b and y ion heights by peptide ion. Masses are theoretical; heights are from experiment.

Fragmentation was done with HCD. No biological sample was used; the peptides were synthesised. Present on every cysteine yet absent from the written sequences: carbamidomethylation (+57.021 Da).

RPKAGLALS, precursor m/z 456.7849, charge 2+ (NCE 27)
404.264;10000 <b8²⁺>
694.436;9980 <b7>
347.722;4795 <b7²⁺>
219.134;3264 <y2>
623.399;2578 <b6>
254.161;1360 <b2>
807.520;1207 <b8>
382.256;1099 <b3>
106.050;980 <y1>
453.293;837 <b4>
312.203;529 <b6²⁺>
510.315;439 <b5>
659.409;294 <y7>
290.171;240 <y3>
756.461;198 <y8>

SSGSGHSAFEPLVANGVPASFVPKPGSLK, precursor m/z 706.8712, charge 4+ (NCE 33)
614.358;10000 <y12²⁺>
1227.710;6929 <y12>
947.385;6362 <b10>
522.723;5430 <b11²⁺>
726.451;5308 <y7>
1157.522;2502 <b12>
501.303;2119 <y5>
579.265;1698 <b12²⁺>
818.343;1609 <b9>
147.113;1163 <y1>
825.519;988 <y8>
1059.620;948 <y10>
628.799;901 <b13²⁺>
474.196;832 <b10²⁺>
671.274;803 <b8>
692.403;775 <y14²⁺>
749.425;717 <y15²⁺>
175.071;552 <b2>
784.943;536 <y16²⁺>
972.588;531 <y9>
513.205;459 <b6>
600.237;454 <b7>
530.313;451 <y10²⁺>
626.700;419 <y19³⁺>
663.893;388 <y13²⁺>
260.197;232 <y2>

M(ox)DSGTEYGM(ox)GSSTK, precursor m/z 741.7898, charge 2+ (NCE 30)
263.070;10000 <b2>
683.303;8286 <y7>
846.366;7881 <y8>
975.409;6182 <y9>
1133.478;6172 <y11>
1220.510;4421 <y12>
350.102;3689 <b3>
479.246;3047 <y5>
1076.456;2944 <y10>
335.193;2563 <y3>
422.225;1578 <y4>
407.123;1493 <b4>
1335.537;1420 <y13>
508.171;1083 <b5>
147.113;986 <y1>

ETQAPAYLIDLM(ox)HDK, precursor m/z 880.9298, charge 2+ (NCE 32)
1331.666;10000 <y11>
359.156;4153 <b3>
774.345;3616 <y6>
666.337;3420 <y11²⁺>
887.429;3301 <y7>
1000.513;3003 <y8>
659.318;2854 <y5>
430.193;2375 <b4>
1163.577;2277 <y9>
399.199;2096 <y3>
546.234;1581 <y4>
1234.614;1310 <y10>
1402.703;1281 <y12>
701.855;877 <y12²⁺>
582.292;601 <y9²⁺>
262.140;583 <y2>
231.098;385 <b2>
761.346;384 <b7>
147.113;336 <y1>
598.283;319 <b6>
617.810;251 <y10²⁺>
874.430;219 <b8>
527.246;191 <b5>
816.409;181 <y14²⁺>
444.218;126 <y7²⁺>
1530.762;90 <y13>

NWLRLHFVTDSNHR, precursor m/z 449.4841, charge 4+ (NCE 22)
498.936;10000 <y12³⁺>
560.962;2593 <y13³⁺>
257.130;2443 <y4²⁺>
641.838;2214 <b10²⁺>
488.236;1956 <y8²⁺>
729.327;1368 <y6>
410.732;1198 <b6²⁺>
414.702;1085 <y7²⁺>
301.130;876 <b2>
461.241;845 <y11³⁺>
484.267;798 <b7²⁺>
312.178;760 <y2>
365.167;665 <y6²⁺>
426.221;504 <y3>
513.253;488 <y4>
628.280;470 <y5>
175.119;417 <y1>
533.801;352 <b8²⁺>
685.354;344 <b11²⁺>
683.399;340 <b5>
371.513;284 <y9³⁺>
556.765;277 <y9²⁺>
820.458;261 <b6>
156.593;245 <y2²⁺>
828.396;239 <y7>
428.228;227 <b10³⁺>
213.614;188 <y3²⁺>
325.826;164 <y8³⁺>
742.376;156 <b12²⁺>
409.207;148 <y10³⁺>
414.214;135 <b3>
584.325;128 <b9²⁺>
285.661;89 <b4²⁺>
314.644;88 <y5²⁺>
975.464;61 <y8>
540.939;55 <b13³⁺>

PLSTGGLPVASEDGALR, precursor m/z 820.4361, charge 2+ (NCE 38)
1014.521;10000 <y10>
416.262;7017 <y4>
211.144;4248 <b2>
175.119;3103 <y1>
1429.728;2305 <y15>
298.176;1936 <b3>
818.400;1847 <y8>
1241.648;1573 <y13>
531.289;1027 <y5>
917.469;961 <y9>
1184.627;958 <y12>
747.363;862 <y7>
1342.696;812 <y14>
513.267;645 <b6>
399.224;630 <b4>
1127.605;523 <y11>
288.203;433 <y2>
660.331;396 <y6>
1542.812;353 <y16>
626.351;311 <b7>

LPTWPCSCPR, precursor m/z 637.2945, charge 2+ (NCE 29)
776.318;10000 <y6>
580.752;3289 <y9²⁺>
1063.445;2386 <y8>
962.397;1761 <y7>
388.663;1667 <y6²⁺>
312.192;1198 <b3>
481.702;1036 <y7²⁺>
211.144;828 <b2>
498.271;573 <b4>
679.265;465 <y5>
175.119;408 <y1>
1160.498;362 <y9>
272.172;155 <y2>
519.234;145 <y4>